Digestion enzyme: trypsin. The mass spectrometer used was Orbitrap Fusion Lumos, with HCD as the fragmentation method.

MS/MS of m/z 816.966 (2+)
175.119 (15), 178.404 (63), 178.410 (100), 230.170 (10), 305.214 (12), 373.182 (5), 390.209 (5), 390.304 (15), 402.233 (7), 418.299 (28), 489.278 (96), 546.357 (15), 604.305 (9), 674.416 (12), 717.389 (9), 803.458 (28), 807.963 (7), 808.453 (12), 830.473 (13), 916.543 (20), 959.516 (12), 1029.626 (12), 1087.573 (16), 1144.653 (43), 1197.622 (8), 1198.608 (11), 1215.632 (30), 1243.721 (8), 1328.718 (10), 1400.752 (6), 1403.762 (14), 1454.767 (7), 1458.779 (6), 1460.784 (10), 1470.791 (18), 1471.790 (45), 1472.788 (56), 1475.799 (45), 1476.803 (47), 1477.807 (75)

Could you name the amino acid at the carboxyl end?
Arginine, R.

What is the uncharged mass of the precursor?
1631.917 Da, from (m/z − 1.00728) × 2.

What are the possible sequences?
[+304.2071]-LQQEILDVQSR
Chance of being right: 99%

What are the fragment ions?
y1	175.12
y3	390.21
y4	489.28
y5	604.31
y6	717.39
y7	830.47
y8	959.52
y9	1087.57
y10	1215.63
b1	418.30
b2	546.36
b3	674.42
b4	803.46
b5	916.54
b6	1029.63
b7	1144.65
b8	1243.72
y3-17	373.18
y10-18	1197.62
y10-17	1198.61
a1	390.30
precursor-18^2	807.96
precursor-17^2	808.45
intact tag	305.21

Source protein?
Advillin (AVIL, O75366), residues 607 to 617.